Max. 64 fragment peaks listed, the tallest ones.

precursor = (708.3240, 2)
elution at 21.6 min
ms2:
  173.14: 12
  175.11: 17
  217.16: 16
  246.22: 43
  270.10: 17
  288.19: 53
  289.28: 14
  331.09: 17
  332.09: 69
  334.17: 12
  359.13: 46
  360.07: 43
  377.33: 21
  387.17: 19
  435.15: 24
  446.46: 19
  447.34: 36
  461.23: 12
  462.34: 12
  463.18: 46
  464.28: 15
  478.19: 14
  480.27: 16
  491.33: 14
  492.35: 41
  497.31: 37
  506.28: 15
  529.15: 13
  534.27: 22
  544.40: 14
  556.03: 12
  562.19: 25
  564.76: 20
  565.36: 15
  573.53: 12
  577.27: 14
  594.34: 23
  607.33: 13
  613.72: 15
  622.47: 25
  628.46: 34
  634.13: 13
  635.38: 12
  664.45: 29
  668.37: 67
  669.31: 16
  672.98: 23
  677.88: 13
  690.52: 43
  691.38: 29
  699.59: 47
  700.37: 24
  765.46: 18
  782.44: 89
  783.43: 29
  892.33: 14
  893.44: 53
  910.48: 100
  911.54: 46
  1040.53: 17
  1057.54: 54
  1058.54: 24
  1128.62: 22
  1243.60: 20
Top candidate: ATDAFQNGNHNAR (confident)
Calculated monoisotopic mass: 1414.6338 Da; Error: -0.2 ppm; Explained intensity: 51%; Bonds covered: 10 of 12; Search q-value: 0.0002; Measured neutral mass: 1414.633 Da; Order not shown by the fragments: G8-N9, H10-N11
Matched peaks:
910.48	y8
782.44	y7
668.37	y6
1057.54	y9
288.19	b3
699.59	precursor-H2O 2+
911.54	y8 M+1
359.13	b4
246.22	y2
497.31	y4
783.43	y7 M+1
622.47	y11 2+
1058.54	y9 M+1
672.98	y12 2+
594.34	y5-NH3
1128.62	y10
564.76	y10 2+
1243.60	y11
270.10	b3-H2O
1040.53	y9-NH3
175.11	y1
480.27	y4-NH3
669.31	y6 M+1
506.28	b5
478.19	a5
173.14	b2

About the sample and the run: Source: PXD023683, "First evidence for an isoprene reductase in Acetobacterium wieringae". Experimental condition: organism: enrichment culture (Acetobacterium wieringae and Comamonas sp.); material: cells; medium: H2/bicarbonate minimal medium; treatment: isoprene; time: 10 days. Proteins were proteolysed with trypsin. Precursors were fragmented using HCD; instrument: Orbitrap Fusion Lumos. Low-resolution MS/MS; allow 0.5 m/z on fragment masses.